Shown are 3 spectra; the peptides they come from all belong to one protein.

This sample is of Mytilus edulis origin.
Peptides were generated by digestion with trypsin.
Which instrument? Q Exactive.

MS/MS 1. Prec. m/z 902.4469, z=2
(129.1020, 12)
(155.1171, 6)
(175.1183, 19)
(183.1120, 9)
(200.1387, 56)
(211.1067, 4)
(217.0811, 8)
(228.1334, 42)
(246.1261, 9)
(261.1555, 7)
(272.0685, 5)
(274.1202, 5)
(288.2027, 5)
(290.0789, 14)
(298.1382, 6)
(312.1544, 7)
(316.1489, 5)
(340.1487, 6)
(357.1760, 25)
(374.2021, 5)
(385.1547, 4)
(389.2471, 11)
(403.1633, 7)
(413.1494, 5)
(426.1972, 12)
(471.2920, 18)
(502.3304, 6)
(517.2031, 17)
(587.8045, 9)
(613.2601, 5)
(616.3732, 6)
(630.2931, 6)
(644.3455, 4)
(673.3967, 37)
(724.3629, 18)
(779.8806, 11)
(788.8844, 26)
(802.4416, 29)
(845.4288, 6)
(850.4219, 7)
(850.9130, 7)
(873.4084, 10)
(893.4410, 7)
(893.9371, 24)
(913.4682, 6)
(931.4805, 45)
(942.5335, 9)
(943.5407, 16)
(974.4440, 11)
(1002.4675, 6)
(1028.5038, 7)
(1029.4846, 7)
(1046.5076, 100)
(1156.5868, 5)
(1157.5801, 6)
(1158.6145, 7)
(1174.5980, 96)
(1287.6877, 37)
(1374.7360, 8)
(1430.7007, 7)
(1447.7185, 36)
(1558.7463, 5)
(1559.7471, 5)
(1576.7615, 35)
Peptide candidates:
#1 NIEC[Carbamidomethyl]LKDEEGNLTIR (confident, 99%)
Assigned peaks: 175.1183 -> y1, 200.1387 -> a2, 211.1067 -> b2-NH3, 228.1334 -> b2, 246.1261 -> internal C[Carbamidomethyl]L-CO, 272.0685 -> internal EC[Carbamidomethyl]-H2O, 274.1202 -> internal C[Carbamidomethyl]L, 288.2027 -> y2, 290.0789 -> internal EC[Carbamidomethyl], 340.1487 -> b3-NH3, 357.1760 -> b3, 385.1547 -> internal IEC[Carbamidomethyl]-H2O, 389.2471 -> y3, 403.1633 -> internal IEC[Carbamidomethyl], 502.3304 -> y4, 517.2031 -> b4, 587.8045 -> y10++, 613.2601 -> b5-NH3, 616.3732 -> y5, 630.2931 -> b5, 644.3455 -> y11++, 673.3967 -> y6, 724.3629 -> y12++, 779.8806 -> y13-H2O++, 788.8844 -> y13++, 802.4416 -> y7, 845.4288 -> y14++, 873.4084 -> b7, 893.4410 -> p-H2O++, 893.9371 -> p-NH3++, 913.4682 -> y8-H2O, 931.4805 -> y8, 1002.4675 -> b8, 1028.5038 -> y9-H2O, 1029.4846 -> y9-NH3, 1046.5076 -> y9, 1156.5868 -> y10-H2O, 1157.5801 -> y10-NH3, 1174.5980 -> y10, 1287.6877 -> y11, 1430.7007 -> y12-NH3, 1447.7185 -> y12, 1558.7463 -> y13-H2O, 1559.7471 -> y13-NH3, 1576.7615 -> y13

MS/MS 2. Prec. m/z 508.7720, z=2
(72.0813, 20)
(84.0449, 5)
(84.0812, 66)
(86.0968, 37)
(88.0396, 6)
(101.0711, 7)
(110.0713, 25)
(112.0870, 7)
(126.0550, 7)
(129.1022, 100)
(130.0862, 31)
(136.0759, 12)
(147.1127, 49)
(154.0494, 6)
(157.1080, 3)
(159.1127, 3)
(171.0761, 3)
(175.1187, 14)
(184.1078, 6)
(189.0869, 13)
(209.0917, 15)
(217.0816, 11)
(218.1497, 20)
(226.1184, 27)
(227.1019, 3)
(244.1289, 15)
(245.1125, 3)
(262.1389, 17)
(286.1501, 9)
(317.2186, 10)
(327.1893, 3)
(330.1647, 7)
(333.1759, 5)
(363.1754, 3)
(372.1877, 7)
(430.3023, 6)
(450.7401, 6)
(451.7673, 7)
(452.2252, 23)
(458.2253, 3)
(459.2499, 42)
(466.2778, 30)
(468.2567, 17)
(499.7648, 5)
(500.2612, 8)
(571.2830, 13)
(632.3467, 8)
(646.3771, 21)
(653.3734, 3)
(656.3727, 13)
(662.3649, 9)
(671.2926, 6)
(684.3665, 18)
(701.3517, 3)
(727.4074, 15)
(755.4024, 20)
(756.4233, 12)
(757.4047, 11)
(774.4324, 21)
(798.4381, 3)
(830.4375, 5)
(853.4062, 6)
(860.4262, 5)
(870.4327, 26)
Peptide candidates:
#1 RPETSLADK (confident, 99%)
Assigned peaks: 84.0449 -> E-H2O immonium, 84.0812 -> K-NH3 immonium, 86.0968 -> L/I immonium, 88.0396 -> D immonium, 112.0870 -> R-NH3 immonium, 129.1022 -> y1-H2O, 130.0862 -> y1-NH3, 147.1127 -> y1, 244.1289 -> y2-H2O, 245.1125 -> y2-NH3, 262.1389 -> y2, 333.1759 -> y3, 499.7648 -> p-H2O++, 500.2612 -> p-NH3++, 571.2830 -> b5, 656.3727 -> a6, 684.3665 -> b6, 727.4074 -> a7, 755.4024 -> b7, 853.4062 -> b8-NH3, 860.4262 -> y8, 870.4327 -> b8

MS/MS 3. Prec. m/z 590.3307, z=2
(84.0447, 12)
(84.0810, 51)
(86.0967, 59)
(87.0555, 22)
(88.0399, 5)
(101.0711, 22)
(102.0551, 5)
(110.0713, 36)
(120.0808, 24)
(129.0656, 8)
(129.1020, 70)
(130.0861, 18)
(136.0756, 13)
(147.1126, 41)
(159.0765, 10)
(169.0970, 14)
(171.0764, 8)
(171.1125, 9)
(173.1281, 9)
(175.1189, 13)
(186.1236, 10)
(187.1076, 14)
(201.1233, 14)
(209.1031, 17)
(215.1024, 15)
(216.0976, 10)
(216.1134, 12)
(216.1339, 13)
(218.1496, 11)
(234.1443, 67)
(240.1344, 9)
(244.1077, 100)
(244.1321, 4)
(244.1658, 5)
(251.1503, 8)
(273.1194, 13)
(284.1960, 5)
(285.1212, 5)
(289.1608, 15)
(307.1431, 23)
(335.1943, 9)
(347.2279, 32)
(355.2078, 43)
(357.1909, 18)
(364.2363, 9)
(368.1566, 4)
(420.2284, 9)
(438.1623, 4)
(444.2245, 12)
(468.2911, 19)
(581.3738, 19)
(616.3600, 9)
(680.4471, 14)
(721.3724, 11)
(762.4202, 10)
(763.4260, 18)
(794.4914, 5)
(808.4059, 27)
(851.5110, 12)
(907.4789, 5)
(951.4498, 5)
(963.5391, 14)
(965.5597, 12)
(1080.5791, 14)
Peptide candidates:
#1 VDNGNVIIHAK (confident, 99%)
Assigned peaks: 84.0810 -> K-NH3 immonium, 86.0967 -> L/I immonium, 87.0555 -> N immonium, 88.0399 -> D immonium, 110.0713 -> H immonium, 129.1020 -> y1-H2O, 130.0861 -> y1-NH3, 147.1126 -> y1, 187.1076 -> a2, 201.1233 -> y2-NH3, 215.1024 -> b2, 218.1496 -> y2, 355.2078 -> y3, 364.2363 -> internal IIH, 368.1566 -> b4-H2O, 468.2911 -> y4, 581.3738 -> y5, 680.4471 -> y6, 794.4914 -> y7, 808.4059 -> b8-NH3, 851.5110 -> y8, 965.5597 -> y9, 1080.5791 -> y10

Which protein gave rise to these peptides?
SHSP domain-containing protein (MEDL_36713, A0A8S3SYN5).

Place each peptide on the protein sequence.
RPETSLADK (54-62), VDNGNVIIHAK (82-92), NIECLKDEEGNLTIR (219-233).

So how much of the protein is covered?
35 of 247 amino acid residues (14%).